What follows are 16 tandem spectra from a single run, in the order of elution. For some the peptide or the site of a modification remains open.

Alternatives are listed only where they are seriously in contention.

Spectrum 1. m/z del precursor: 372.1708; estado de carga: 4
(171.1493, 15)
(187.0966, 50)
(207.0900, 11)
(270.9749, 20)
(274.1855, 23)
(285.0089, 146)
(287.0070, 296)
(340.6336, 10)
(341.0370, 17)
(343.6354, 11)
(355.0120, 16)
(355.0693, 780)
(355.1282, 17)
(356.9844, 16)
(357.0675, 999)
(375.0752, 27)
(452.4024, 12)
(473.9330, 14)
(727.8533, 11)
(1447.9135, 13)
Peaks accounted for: no ion series assigned
Shortlist: none found

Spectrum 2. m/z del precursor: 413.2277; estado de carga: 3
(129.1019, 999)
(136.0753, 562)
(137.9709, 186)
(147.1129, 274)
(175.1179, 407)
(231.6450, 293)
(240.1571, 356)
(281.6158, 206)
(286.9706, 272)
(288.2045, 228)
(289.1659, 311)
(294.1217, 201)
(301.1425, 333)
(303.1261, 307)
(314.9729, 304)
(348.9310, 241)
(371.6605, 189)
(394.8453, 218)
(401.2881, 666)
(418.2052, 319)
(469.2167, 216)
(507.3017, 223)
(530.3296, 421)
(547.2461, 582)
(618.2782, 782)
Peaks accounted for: 175.1179 y1 +R | 289.1659 y2 +N | 418.2052 y3 +E | 547.2461 y4 +E | 618.2782 y5 +A | 507.3017 b5
Shortlist:
1) KAHGLLAEENR | 90%
Precursor mass error: +3.1 ppm
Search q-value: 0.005

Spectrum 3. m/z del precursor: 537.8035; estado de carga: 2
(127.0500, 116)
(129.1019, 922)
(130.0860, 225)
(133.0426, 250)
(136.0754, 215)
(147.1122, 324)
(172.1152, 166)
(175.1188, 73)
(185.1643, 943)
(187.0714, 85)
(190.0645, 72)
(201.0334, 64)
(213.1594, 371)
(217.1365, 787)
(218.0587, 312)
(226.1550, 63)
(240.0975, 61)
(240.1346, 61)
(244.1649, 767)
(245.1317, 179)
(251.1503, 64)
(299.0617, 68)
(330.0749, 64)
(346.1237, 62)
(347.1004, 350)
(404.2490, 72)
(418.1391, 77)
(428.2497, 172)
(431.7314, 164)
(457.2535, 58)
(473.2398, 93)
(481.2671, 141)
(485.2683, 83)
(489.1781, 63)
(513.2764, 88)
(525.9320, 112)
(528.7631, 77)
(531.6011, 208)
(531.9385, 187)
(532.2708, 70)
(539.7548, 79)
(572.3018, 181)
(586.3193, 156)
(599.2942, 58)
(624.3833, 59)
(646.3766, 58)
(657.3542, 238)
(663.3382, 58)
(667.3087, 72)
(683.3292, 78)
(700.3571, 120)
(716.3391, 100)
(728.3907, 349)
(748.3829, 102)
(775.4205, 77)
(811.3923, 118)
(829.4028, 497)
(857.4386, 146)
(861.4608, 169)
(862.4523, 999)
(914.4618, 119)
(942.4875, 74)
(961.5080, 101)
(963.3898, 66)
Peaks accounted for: no ion series assigned
Shortlist: unidentified

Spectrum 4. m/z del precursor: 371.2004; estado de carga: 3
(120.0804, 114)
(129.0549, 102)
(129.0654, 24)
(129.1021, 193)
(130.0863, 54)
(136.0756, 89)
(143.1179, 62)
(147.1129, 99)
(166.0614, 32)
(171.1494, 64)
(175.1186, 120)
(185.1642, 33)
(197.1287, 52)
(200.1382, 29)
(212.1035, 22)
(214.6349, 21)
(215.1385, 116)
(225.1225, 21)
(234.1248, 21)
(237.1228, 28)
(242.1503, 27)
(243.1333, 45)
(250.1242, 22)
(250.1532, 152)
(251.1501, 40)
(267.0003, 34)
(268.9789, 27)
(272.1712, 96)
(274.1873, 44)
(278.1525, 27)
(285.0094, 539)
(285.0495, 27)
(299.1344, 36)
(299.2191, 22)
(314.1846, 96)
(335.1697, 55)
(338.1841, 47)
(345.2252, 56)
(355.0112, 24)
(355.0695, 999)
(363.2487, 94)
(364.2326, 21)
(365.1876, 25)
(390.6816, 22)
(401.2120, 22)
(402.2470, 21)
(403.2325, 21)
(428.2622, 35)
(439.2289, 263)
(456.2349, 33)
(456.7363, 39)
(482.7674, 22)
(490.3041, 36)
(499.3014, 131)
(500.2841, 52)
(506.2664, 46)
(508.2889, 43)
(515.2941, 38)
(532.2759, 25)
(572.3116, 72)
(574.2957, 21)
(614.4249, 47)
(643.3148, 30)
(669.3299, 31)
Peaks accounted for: 175.1186 y1 +R | 338.1841 y2 +Y | 439.2289 y3 +T | 482.7674 y8 2+ | 574.2957 b5 | 345.2252 a3 | 120.0804 Imm-F | 136.0756 Imm-Y
Shortlist:
1) FKPNSVTYR | 65%
2) another sequence or form | 35%

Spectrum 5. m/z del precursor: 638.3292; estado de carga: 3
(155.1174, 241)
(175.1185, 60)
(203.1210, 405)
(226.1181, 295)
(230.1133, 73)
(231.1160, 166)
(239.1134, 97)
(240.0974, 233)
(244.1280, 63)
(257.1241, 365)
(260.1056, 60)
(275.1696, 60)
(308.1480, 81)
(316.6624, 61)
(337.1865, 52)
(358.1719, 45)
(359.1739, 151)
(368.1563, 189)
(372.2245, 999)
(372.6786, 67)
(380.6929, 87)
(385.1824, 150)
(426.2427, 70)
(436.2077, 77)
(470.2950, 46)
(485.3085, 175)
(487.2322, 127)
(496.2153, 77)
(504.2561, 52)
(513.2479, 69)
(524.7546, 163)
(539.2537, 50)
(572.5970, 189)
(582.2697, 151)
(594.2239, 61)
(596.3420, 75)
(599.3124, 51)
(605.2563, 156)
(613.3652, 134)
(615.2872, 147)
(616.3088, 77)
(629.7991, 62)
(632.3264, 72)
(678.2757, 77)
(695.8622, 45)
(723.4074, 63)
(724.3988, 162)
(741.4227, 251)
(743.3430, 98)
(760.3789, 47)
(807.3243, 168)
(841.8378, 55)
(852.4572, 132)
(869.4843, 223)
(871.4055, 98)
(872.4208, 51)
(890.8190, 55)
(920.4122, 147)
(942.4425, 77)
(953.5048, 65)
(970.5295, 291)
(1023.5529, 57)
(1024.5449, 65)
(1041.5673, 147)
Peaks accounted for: no ion series assigned
Shortlist: no peptide assigned
Part of the spectrum fits: VMQQQQQATQQQLPQK (3+), giving 231.1160 b2 | 275.1696 y2 | 359.1739 b3 | 372.2245 y3 | 485.3085 y4 | 487.2322 b4 | 613.3652 y5 | 741.4227 y6 | 869.4843 y7 | 871.4055 b7 | 942.4425 b8 | 970.5295 y8 | 1041.5673 y9

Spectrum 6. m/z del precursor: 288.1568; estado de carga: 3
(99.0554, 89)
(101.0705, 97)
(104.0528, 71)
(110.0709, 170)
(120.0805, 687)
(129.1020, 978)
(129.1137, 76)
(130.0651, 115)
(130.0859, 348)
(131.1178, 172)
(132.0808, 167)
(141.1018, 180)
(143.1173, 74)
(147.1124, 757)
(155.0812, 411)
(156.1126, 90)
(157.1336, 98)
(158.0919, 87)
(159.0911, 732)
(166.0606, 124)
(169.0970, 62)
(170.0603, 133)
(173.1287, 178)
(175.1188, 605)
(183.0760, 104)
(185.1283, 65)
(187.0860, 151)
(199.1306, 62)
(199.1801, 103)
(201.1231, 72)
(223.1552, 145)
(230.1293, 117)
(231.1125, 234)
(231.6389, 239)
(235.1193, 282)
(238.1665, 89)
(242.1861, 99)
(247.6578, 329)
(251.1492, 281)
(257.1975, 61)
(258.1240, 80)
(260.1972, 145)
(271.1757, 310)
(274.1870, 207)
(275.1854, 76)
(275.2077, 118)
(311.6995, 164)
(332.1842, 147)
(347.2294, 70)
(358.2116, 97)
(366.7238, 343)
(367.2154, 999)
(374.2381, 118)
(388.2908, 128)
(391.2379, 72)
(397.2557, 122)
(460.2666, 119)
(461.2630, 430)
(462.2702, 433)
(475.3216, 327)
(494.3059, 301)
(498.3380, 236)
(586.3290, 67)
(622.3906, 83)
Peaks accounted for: no ion series assigned
Shortlist: not identified

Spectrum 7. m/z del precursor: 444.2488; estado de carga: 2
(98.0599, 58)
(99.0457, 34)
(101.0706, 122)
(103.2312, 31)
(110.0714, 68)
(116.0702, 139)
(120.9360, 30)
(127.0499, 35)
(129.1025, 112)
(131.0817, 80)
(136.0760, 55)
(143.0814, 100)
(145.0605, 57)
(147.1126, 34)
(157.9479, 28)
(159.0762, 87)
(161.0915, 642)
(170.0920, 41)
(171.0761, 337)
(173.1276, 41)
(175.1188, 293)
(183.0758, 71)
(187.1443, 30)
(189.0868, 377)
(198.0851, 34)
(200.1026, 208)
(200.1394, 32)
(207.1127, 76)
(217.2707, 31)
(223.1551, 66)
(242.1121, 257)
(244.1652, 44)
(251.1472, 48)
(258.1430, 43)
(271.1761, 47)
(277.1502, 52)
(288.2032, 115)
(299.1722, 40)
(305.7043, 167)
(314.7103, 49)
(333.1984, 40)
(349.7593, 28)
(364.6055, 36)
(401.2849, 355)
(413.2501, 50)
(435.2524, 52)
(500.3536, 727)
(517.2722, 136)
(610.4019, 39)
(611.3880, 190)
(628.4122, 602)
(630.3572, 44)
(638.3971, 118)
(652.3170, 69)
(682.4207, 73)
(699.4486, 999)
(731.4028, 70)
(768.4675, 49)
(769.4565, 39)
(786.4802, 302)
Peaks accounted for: 175.1188 y1 +R | 288.2032 y2 +I | 517.2722 y4 +ND | 630.3572 y5 +L | 258.1430 b2 +KE | 271.1761 y2-NH3
Shortlist:
1) KELNDIR | 55%
2) another sequence or form | 45%
Probably co-isolated: TSAQVLIR (2+), giving 189.0868 b2 | 401.2849 y3 | 500.3536 y4 | 628.4122 y5 | 699.4486 y6 | 786.4802 y7

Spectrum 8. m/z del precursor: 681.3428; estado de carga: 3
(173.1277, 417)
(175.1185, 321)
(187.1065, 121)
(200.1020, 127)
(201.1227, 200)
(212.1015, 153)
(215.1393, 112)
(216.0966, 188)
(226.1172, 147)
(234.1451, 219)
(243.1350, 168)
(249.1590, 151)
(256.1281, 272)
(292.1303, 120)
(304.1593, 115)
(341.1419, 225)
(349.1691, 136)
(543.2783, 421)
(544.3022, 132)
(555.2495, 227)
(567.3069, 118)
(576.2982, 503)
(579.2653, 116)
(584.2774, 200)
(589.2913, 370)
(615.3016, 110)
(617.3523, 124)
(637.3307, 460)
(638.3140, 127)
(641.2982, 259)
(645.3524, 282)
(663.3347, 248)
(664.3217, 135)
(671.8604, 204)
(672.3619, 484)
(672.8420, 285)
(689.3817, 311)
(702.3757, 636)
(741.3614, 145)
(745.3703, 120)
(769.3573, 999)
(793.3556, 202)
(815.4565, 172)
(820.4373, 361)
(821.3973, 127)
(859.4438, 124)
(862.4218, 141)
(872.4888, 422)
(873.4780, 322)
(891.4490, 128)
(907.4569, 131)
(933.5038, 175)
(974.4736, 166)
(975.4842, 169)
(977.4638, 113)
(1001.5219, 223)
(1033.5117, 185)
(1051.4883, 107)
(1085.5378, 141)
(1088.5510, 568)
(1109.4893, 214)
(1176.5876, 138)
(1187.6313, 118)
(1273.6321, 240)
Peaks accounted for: no ion series assigned
Shortlist: no confident match

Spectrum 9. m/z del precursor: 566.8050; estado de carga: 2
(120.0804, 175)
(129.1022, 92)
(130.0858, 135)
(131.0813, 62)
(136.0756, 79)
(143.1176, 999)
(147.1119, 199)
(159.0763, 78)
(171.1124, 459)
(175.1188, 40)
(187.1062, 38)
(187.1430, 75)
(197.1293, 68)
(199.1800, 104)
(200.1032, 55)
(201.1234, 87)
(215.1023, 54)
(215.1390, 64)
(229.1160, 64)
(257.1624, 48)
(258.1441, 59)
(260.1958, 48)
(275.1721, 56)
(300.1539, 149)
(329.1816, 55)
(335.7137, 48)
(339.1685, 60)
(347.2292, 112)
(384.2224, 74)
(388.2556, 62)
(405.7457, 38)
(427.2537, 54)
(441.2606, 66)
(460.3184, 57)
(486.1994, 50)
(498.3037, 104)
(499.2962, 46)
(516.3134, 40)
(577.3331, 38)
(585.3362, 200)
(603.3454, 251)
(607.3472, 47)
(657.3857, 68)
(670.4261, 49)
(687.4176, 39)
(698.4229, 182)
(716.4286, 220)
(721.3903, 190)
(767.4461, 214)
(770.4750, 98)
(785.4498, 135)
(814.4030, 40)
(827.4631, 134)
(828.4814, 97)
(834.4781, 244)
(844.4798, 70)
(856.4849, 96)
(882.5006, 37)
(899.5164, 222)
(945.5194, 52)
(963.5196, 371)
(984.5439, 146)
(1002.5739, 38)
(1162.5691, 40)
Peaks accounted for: no ion series assigned
Shortlist: no reliable match
Part of the spectrum fits: IRIDSLSAQLSQLQK (3+), giving 147.1119 y1 | 275.1721 y2 | 388.2556 y3 | 498.3037 b4 | 516.3134 y4 | 585.3362 b5 | 603.3454 y5 | 698.4229 b6 | 716.4286 y6 | 785.4498 b7 | 856.4849 b8 | 984.5439 b9

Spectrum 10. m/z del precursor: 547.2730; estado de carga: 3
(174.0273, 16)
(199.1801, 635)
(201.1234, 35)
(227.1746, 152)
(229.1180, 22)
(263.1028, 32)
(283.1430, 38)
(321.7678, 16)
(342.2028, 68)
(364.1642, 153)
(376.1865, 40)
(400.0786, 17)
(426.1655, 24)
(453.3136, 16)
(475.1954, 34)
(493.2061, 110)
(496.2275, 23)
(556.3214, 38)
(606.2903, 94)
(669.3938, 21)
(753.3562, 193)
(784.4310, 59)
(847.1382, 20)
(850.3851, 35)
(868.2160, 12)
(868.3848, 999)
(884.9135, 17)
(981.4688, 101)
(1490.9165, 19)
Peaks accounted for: no ion series assigned
Shortlist: unidentified

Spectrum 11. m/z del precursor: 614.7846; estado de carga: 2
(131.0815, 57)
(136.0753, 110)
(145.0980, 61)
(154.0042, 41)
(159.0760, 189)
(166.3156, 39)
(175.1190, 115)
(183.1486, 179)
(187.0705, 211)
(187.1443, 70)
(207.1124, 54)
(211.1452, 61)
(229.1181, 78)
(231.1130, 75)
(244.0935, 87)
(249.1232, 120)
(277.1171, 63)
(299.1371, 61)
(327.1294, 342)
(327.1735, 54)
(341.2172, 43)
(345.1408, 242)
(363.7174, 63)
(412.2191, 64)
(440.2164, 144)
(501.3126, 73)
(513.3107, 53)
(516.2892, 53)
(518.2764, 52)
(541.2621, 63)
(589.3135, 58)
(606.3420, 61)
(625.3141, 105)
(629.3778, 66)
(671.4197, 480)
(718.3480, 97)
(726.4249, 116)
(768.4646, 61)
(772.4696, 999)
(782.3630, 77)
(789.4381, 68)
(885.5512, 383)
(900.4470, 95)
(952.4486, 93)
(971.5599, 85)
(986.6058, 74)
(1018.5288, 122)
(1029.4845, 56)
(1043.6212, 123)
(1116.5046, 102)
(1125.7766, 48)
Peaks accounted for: 518.2764 y4 | 589.3135 y5 +A | 718.3480 y6 +E | 952.4486 y8 +SF | 277.1171 b2 +EF | 541.2621 y9-H2O 2+ | 249.1232 a2
Shortlist:
1) EFSFEAWNAK | 70%
2) another sequence or form | 30%
Probably co-isolated: DAGTITGLNVLR (2+), giving 175.1190 y1 | 187.0705 b2 | 244.0935 b3 | 345.1408 b4 | 501.3126 y4 | 671.4197 y6 | 772.4696 y7 | 885.5512 y8 | 1043.6212 y10

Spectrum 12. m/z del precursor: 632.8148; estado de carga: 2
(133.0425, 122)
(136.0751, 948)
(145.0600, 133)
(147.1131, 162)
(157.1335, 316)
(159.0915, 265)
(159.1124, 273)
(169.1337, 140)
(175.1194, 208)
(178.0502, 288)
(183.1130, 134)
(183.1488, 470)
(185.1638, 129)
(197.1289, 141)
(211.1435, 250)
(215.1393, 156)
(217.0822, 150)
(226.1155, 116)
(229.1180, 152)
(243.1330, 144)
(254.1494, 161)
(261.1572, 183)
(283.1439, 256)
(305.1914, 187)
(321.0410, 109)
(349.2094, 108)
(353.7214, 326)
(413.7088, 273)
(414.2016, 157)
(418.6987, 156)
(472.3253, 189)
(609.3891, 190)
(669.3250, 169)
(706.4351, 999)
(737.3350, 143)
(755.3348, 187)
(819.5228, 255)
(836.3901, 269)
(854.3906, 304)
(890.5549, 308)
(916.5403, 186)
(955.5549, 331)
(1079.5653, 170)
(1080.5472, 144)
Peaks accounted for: no ion series assigned
Shortlist: not identified

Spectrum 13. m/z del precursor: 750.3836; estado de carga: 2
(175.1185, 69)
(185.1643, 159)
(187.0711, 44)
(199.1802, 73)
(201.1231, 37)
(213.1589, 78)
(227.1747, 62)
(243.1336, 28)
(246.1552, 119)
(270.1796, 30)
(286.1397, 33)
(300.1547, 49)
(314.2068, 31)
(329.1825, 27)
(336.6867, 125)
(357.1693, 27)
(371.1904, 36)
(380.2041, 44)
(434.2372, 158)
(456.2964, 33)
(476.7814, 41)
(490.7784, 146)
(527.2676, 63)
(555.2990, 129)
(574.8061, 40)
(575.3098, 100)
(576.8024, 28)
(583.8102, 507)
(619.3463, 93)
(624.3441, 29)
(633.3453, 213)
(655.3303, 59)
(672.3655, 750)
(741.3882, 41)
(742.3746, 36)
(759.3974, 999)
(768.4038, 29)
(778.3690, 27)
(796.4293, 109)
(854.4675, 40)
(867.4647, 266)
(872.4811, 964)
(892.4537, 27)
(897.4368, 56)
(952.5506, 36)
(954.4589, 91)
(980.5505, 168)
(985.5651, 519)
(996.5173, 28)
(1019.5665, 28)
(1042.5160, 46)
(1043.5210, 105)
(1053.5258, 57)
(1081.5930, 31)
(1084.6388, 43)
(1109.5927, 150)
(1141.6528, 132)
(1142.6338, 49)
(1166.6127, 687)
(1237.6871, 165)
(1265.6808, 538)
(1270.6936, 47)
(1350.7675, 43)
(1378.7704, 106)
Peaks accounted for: no ion series assigned
Shortlist: unidentified

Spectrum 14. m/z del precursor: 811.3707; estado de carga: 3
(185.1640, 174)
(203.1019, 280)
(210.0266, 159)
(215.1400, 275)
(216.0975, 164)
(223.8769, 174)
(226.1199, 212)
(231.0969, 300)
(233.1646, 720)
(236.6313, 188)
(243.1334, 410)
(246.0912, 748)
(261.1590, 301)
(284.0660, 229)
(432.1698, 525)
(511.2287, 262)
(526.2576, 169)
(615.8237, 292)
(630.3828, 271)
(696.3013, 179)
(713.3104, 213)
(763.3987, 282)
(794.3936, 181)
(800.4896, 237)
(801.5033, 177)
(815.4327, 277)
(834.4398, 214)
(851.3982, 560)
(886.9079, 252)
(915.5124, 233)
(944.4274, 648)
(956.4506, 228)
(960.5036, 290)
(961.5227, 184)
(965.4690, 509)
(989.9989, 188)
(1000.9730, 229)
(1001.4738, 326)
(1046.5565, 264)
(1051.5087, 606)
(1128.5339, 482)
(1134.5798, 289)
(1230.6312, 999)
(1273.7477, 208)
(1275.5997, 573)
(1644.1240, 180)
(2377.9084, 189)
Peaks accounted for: 763.3987 y6 | 834.4398 y7 +A | 965.4690 y8 +M | 1128.5339 y9 +Y | 1275.5997 y10 +F | 851.3982 y14 2+ | 886.9079 y15 2+ +A | 944.4274 y16 2+ +D | 1000.9730 y17 2+ +I | 246.0912 b2 +MN | 432.1698 b3 +W | 713.3104 b6-H2O | 1001.4738 y17 2+ 13C
Shortlist:
1) MNWIDAPDDVFYMATEETRK | 90%
Precursor mass error: +3.2 ppm
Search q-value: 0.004

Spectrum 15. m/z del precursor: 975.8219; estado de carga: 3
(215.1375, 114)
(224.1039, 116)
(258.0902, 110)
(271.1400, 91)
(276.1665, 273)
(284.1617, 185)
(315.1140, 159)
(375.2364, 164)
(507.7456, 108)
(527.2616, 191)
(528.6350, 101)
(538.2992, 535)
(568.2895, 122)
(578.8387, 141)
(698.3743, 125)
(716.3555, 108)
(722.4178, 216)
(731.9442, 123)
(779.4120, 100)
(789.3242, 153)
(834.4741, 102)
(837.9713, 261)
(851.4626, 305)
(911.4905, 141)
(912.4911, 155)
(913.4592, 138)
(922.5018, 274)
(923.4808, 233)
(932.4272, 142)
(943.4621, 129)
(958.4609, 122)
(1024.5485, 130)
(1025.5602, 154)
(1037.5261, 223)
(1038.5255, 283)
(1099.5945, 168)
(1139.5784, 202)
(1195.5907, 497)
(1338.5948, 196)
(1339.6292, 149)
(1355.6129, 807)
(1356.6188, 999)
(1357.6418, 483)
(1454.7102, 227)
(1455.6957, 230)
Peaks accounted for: no ion series assigned
Shortlist: unassigned
Part of the spectrum fits: TLSVNSLDVLGPC(+57.02)LVC(+57.02)GTDAEAIYVTR (3+), giving 215.1375 b2 | 276.1665 y2 | 375.2364 y3 | 538.2992 y4 | 722.4178 y6 | 851.4626 y7 | 922.5018 y8 | 1037.5261 y9 | 1099.5945 b11 | 1195.5907 y11

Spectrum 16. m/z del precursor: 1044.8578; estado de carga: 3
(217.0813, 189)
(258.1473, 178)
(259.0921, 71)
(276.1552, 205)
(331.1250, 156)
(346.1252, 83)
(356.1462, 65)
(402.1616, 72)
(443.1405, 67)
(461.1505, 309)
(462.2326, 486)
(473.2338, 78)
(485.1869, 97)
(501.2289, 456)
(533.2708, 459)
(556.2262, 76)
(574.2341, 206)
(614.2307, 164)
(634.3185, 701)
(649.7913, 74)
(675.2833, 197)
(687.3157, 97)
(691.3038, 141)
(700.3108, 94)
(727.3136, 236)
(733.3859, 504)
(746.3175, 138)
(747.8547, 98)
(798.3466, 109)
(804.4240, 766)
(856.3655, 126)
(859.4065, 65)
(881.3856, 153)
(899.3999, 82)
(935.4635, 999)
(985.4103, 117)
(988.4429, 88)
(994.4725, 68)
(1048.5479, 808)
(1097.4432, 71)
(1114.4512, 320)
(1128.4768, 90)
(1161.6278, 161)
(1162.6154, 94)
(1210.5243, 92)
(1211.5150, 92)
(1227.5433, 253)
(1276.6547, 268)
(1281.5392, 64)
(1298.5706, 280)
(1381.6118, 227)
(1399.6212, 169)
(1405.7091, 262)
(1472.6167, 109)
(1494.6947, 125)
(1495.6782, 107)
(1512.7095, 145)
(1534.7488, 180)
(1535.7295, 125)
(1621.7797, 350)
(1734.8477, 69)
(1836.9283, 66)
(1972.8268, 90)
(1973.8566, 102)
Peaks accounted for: no ion series assigned
Shortlist: unidentified

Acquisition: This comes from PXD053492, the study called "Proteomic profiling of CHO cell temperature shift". The sample analysed here came from Cricetulus griseus. The study asks how lowering culture temperature changes the proteome of a monoclonal antibody-producing CHO-K1 cell line. Shake-flask cultures were grown at 37 °C, and after 48 h some flasks were shifted to 31 °C while the others stayed at 37 °C. Cells were sampled for label-free LC-MS/MS proteomics. Recorded for this sample: strain: CHO-K1 (monoclonal antibody producing); material: cells; medium: SFM-II; treatment: 37 °C (no shift). Proteins were subjected to digestion with trypsin. MS/MS on Orbitrap Eclipse, fragmentation by HCD.